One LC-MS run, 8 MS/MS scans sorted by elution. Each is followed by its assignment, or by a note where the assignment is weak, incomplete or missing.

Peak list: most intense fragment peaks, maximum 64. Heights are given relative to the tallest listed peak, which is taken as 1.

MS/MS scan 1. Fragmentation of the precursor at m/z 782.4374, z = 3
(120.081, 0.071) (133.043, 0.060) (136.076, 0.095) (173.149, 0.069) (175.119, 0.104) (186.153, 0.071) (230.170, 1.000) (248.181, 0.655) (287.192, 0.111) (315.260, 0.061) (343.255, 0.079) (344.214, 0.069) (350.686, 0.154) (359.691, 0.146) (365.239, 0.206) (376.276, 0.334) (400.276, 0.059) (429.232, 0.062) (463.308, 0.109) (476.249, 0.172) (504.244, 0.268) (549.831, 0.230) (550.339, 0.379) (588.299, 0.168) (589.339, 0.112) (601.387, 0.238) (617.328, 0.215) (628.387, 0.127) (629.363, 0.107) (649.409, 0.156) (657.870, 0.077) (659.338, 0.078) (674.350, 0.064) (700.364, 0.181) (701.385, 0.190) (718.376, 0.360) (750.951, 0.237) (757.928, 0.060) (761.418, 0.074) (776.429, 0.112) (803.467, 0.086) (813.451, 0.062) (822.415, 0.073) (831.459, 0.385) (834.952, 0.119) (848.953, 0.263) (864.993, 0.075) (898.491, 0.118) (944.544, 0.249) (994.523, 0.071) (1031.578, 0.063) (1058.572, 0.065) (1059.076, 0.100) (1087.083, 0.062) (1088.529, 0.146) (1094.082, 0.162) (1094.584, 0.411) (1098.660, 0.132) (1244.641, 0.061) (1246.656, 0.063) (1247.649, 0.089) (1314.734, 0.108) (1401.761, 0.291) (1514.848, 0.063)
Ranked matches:
1) (+229.16)-IPK(+229.16)EDGESTD(-18.01)RLMGK(+229.16) 0.30
Identified fragments: 230.170 = intact tag; 315.260 = a1; 343.255 = b1; 376.276 = y1; 549.831 = b6^2+; 657.870 = b8^2+; 834.952 = b11^2+; 1031.578 = y7; 1098.660 = b6; 1314.734 = b8

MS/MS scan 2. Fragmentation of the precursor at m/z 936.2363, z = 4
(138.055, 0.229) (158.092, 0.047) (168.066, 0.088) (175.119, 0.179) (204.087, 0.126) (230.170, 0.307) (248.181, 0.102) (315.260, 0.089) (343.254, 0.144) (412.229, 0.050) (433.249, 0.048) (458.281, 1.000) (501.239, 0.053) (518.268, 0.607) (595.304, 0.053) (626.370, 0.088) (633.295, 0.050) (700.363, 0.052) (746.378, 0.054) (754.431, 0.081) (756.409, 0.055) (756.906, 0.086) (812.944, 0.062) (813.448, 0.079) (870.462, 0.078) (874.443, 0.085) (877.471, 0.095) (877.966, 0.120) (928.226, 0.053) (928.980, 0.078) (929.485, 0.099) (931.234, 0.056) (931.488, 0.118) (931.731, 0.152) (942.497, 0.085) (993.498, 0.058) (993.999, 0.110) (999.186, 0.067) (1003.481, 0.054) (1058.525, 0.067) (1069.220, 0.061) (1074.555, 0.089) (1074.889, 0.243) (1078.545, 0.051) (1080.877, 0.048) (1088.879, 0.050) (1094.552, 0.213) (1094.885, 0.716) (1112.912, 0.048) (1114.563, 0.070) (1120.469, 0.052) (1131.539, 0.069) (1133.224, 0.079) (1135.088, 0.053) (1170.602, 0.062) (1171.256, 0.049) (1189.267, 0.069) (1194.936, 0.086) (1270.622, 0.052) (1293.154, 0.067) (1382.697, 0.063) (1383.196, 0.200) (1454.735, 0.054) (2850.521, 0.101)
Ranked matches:
1) (+229.16)-LDPAQSASREN(+0.98)LLEEQGSIALRQEQIDNQTR as its M+2 isotope 0.50
2) (+229.16)-LDPAQSASRENLLEEQGSIALRQEQIDNQTR as its M+3 isotope 0.35
3) (+229.16)-LDPAQSASRENLLEEQ(+0.98)GSIALRQEQIDNQTR as its M+2 isotope 0.05
A deamidated peptide is hard to tell from a heavier isotope of the unmodified one.
Identified fragments, taking the likeliest candidate: 158.092 = y1-NH3; 175.119 = y1; 230.170 = intact tag; 315.260 = a1; 343.254 = b1; 458.281 = b2; 501.239 = y4-NH3; 518.268 = y4; 626.370 = b4; 633.295 = y5; 700.363 = b11^2+; 746.378 = y6; 754.431 = b5; 756.906 = b12^2+; 813.448 = b13^2+; 870.462 = b22^3+; 874.443 = y7; 877.966 = b14^2+; 928.980 = y16^2+; 929.485 = y16^2+ M+1; 931.234 = precursor-H2O^4+; 931.488 = precursor-NH3^4+; 931.731 = precursor-NH3^4+ M+1; 942.497 = b15^2+; 993.498 = y17^2+; 993.999 = y17^2+ M+1; 1003.481 = y8; 1074.889 = b27^3+; 1078.545 = b18^2+; 1094.885 = y29^3+; 1112.912 = b28^3+; 1114.563 = y19^2+; 1131.539 = y9; 1133.224 = y30^3+; 1135.088 = b19^2+; 1170.602 = b20^2+; 1189.267 = b30^3+; 1270.622 = y10-NH3; 1293.154 = y22^2+; 1382.697 = b11-NH3; 1454.735 = y12-NH3

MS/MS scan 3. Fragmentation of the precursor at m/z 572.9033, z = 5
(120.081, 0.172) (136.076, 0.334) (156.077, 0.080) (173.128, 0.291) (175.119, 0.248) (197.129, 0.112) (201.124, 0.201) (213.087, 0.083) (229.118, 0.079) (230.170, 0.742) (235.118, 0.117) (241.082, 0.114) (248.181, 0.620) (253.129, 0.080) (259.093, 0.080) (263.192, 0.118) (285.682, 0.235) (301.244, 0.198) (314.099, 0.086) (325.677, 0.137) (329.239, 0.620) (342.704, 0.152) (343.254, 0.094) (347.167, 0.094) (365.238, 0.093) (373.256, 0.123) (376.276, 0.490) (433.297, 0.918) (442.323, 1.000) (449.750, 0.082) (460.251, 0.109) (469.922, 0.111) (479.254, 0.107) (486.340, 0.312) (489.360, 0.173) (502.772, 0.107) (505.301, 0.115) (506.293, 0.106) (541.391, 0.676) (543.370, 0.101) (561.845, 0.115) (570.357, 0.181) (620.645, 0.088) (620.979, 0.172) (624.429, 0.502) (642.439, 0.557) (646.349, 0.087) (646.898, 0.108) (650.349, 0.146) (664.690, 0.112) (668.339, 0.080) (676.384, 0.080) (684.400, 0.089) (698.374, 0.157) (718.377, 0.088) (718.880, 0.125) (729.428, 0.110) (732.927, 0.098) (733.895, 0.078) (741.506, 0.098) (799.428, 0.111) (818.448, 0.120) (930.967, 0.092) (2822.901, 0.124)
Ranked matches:
1) (+229.16)-VLVTVEEDDTIM(+15.99)EELVDNHGK(+229.16) as its M+1 isotope 0.99
Identified fragments: 173.128 = VT-CO internal; 201.124 = VT internal; 229.118 = VE internal; 230.170 = intact tag; 241.082 = EE-H2O internal; 259.093 = EE internal; 285.682 = y3^2+; 301.244 = a1; 329.239 = b1; 342.704 = y4^2+; 376.276 = y1; 433.297 = y2; 442.323 = b2; 449.750 = y6^2+; 506.293 = y7^2+; 541.391 = b3; 570.357 = y3; 624.429 = b4-H2O; 642.439 = b4; 684.400 = y4; 741.506 = b5; 799.428 = y5

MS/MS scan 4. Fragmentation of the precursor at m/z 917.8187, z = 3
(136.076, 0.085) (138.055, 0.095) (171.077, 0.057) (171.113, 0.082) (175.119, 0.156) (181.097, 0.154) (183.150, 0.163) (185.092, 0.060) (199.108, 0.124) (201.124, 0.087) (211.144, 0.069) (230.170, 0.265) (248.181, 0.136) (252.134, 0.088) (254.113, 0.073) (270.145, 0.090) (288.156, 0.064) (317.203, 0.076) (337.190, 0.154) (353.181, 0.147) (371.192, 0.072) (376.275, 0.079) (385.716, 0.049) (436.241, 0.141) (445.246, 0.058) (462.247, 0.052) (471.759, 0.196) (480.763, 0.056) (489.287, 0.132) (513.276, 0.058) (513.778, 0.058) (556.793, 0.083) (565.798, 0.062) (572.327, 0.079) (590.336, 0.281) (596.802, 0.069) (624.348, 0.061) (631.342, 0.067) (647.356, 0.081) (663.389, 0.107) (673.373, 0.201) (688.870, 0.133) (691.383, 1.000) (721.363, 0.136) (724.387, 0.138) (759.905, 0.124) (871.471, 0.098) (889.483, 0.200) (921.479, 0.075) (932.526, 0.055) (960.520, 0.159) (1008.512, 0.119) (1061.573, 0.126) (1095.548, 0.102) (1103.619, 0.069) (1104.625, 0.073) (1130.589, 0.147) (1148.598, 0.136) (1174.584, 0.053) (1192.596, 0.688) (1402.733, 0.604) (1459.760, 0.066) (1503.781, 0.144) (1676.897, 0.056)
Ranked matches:
1) (+229.16)-STATTPTATSVTPIPSSSLGTTWTR as its M+1 isotope 0.99
Identified fragments: 171.113 = LG internal; 175.119 = y1; 181.097 = TP-H2O internal; 183.150 = PI-CO internal; 185.092 = PS internal; 199.108 = TP internal; 201.124 = VT internal; 211.144 = PI internal; 230.170 = intact tag; 252.134 = PTA-H2O internal; 270.145 = PTA internal; 288.156 = TSV internal; 317.203 = b1; 371.192 = ATTP internal; 462.247 = y3; 489.287 = b3; 572.327 = b4-H2O; 590.336 = b4; 596.802 = y11^2+; 663.389 = a5; 673.373 = b5-H2O; 691.383 = b5; 721.363 = y6; 871.471 = b7-H2O; 889.483 = b7; 921.479 = y8; 932.526 = a8; 960.520 = b8; 1008.512 = y9; 1061.573 = b9; 1095.548 = y10; 1130.589 = b10-H2O; 1148.598 = b10; 1174.584 = y11-H2O; 1192.596 = y11; 1402.733 = y13; 1503.781 = y14

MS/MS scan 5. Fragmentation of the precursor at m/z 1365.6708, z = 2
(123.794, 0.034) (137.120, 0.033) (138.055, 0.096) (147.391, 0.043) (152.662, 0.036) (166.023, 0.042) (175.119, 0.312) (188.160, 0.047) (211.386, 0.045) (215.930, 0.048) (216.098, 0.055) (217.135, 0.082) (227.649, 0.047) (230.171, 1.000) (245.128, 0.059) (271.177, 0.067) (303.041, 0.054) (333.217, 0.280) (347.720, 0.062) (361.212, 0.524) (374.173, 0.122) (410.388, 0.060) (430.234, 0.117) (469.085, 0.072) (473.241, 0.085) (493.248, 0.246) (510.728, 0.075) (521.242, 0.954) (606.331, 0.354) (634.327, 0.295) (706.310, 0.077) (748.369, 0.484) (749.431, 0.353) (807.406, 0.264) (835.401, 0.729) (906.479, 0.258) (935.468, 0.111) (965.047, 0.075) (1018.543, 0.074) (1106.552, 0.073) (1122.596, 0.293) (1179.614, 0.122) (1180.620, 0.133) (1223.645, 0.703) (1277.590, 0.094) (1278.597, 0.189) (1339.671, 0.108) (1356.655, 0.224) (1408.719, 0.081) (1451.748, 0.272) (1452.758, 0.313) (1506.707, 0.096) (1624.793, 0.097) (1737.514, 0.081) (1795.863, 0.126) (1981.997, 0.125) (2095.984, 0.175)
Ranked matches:
1) (+229.16)-MC(+57.02)INSVGNGDIDTPFEVSQFLR as its M+2 isotope 0.90
Identified fragments: 175.119 = y1; 216.098 = SQ internal; 217.135 = PF-CO internal; 230.171 = intact tag; 245.128 = PF internal; 271.177 = y2-NH3; 333.217 = a1; 361.212 = b1; 374.173 = PFE internal; 473.241 = PFEV internal; 493.248 = a2; 521.242 = b2; 606.331 = a3; 634.327 = b3; 748.369 = b4; 749.431 = y6; 807.406 = a5; 835.401 = b5; 1122.596 = y9; 1223.645 = y10; 1277.590 = b10; 1278.597 = b10 M+1; 1451.748 = y12; 1452.758 = y12 M+1

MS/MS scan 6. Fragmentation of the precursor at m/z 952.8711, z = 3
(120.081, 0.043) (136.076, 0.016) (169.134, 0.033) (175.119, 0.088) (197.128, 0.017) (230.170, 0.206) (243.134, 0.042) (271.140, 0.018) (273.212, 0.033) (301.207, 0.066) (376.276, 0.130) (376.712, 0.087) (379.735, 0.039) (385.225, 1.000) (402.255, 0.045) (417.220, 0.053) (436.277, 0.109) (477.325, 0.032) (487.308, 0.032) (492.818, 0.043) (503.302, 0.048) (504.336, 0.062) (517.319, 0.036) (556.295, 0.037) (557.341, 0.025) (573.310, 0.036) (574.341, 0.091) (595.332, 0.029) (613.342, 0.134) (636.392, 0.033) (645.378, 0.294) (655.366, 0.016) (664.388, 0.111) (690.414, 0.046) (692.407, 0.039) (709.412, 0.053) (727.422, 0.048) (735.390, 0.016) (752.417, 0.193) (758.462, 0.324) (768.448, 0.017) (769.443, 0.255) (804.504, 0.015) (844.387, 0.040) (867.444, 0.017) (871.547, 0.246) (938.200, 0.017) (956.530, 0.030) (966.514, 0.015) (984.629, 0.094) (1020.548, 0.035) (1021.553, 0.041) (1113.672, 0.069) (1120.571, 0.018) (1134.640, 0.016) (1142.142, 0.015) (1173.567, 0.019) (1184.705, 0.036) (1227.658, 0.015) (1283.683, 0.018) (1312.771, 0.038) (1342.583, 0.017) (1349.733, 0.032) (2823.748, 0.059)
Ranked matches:
1) (+229.16)-ATTAALLLEAQAATGFLVDPVRNQR as its M+1 isotope 0.99
Identified fragments: 120.081 = imm F; 169.134 = PV-CO internal; 175.119 = y1; 197.128 = PV internal; 230.170 = intact tag; 243.134 = LE internal; 271.140 = AQA internal; 273.212 = a1; 301.207 = b1; 376.712 = y6-NH3^2+; 385.225 = y6^2+; 402.255 = b2; 417.220 = y3; 503.302 = b3; 556.295 = y4-NH3; 574.341 = b4; 595.332 = PVRNQ internal; 613.342 = y10-H2O^2+; 645.378 = b5; 655.366 = y5-NH3; 752.417 = y6-NH3; 758.462 = b6; 769.443 = y6; 867.444 = y7-NH3; 871.547 = b7; 966.514 = y8-NH3; 984.629 = b8; 1113.672 = b9; 1184.705 = b10; 1283.683 = y11-NH3; 1312.771 = b11

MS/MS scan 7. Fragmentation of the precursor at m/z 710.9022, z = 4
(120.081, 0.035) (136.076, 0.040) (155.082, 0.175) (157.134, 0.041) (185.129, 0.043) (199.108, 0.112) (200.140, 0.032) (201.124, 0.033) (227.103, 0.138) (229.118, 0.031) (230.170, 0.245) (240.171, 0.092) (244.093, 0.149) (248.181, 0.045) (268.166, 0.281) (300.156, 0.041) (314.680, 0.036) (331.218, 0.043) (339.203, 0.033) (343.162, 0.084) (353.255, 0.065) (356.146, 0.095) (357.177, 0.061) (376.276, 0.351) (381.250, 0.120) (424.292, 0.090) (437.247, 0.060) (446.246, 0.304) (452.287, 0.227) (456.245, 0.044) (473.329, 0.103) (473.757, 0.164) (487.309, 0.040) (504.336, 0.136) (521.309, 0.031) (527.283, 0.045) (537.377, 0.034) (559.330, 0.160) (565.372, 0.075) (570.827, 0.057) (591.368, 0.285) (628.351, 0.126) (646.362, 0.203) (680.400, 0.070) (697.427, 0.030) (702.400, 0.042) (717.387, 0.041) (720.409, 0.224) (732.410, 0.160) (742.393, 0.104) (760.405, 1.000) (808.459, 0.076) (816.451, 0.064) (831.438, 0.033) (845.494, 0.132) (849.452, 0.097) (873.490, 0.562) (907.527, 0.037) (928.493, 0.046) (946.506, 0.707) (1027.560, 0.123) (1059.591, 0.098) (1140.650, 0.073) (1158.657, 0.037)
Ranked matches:
1) (+229.16)-TDLSNIPGLLAIDQVLPEESQK(+229.16) as its M+2 isotope 0.98
Identified fragments: 155.082 = PG internal; 157.134 = LA-CO internal; 185.129 = LA internal; 199.108 = PE-CO internal; 201.124 = LS internal; 227.103 = PE internal; 229.118 = DL internal; 230.170 = intact tag; 244.093 = DQ internal; 268.166 = IPG internal; 300.156 = AID internal; 331.218 = b1; 343.162 = DQV internal; 356.146 = PEE internal; 357.177 = IDQ internal; 376.276 = y1; 381.250 = IPGL internal; 446.246 = b2; 452.287 = PGLLA internal; 456.245 = IDQV internal; 473.757 = y6^2+; 487.309 = y2-NH3; 504.336 = y2; 559.330 = b3; 565.372 = PGLLAI internal; 570.827 = y8-H2O^2+; 591.368 = y3; 628.351 = b4-H2O; 646.362 = b4; 702.400 = y4-H2O; 720.409 = y4; 732.410 = a5; 742.393 = b5-H2O; 760.405 = b5; 831.438 = y5-H2O; 845.494 = a6; 849.452 = y5; 873.490 = b6; 928.493 = y6-H2O; 946.506 = y6; 1027.560 = b8; 1059.591 = y7; 1140.650 = b9; 1158.657 = y8

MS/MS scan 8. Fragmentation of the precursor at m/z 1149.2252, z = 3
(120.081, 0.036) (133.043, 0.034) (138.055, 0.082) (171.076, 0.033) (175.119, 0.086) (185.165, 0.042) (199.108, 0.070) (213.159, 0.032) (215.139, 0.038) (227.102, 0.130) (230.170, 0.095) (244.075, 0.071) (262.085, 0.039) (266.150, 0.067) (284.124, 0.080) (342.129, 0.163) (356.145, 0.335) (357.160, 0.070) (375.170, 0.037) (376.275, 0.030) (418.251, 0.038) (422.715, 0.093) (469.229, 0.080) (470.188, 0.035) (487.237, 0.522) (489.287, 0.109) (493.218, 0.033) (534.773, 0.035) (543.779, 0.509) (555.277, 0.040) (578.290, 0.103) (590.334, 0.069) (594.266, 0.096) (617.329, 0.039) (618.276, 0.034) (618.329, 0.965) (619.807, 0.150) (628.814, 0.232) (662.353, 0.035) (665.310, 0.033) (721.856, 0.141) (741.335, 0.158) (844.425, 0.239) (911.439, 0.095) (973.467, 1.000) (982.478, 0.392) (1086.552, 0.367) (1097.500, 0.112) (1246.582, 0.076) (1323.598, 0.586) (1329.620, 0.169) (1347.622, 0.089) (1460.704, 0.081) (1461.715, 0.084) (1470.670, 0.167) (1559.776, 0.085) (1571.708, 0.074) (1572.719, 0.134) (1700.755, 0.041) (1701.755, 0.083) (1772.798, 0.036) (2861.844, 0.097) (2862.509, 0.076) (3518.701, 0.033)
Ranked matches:
1) (+229.16)-STAEPEEIC(+57.02)TLVIAETFPEDAGIFTC(+57.02)SAR as its M+2 isotope 0.99
Identified fragments: 120.081 = imm F; 133.043 = imm C(cam); 175.119 = y1; 185.165 = LV-CO internal; 199.108 = EP-CO internal; 213.159 = LV internal; 215.139 = TL internal; 227.102 = EP internal; 230.170 = intact tag; 244.075 = C(+57.02)T-H2O internal; 262.085 = C(+57.02)T internal; 342.129 = PED internal; 356.145 = EPE internal; 357.160 = IC(+57.02)T-H2O internal; 375.170 = IC(+57.02)T internal; 418.251 = b2; 469.229 = PEEI internal; 470.188 = PEDAG internal; 489.287 = b3; 493.218 = y4; 590.334 = a4; 594.266 = y5; 618.329 = b4; 741.335 = y6; 844.425 = b6; 911.439 = y8; 973.467 = b7; 982.478 = y9; 1086.552 = b8; 1097.500 = y10; 1246.582 = b9; 1323.598 = y12; 1329.620 = b10-H2O; 1347.622 = b10; 1460.704 = b11; 1461.715 = b11 M+1; 1470.670 = y13; 1559.776 = b12; 1571.708 = y14; 1572.719 = y14 M+1; 1700.755 = y15; 1701.755 = y15 M+1

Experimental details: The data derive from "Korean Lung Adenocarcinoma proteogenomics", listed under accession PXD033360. In terms of species, the sample is from Homo sapiens. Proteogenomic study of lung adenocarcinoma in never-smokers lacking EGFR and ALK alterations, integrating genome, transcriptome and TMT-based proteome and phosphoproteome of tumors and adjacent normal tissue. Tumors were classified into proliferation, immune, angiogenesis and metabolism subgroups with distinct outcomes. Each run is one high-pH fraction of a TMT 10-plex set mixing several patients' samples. Sample details: material: lung tissue; clinical group: never-smoker lung adenocarcinoma without EGFR or ALK alteration; extract: tryptic peptides, high-pH reversed-phase fraction, global proteome; fraction: 22. The digestion used trypsin. Fragmentation: HCD; instrument: Q Exactive.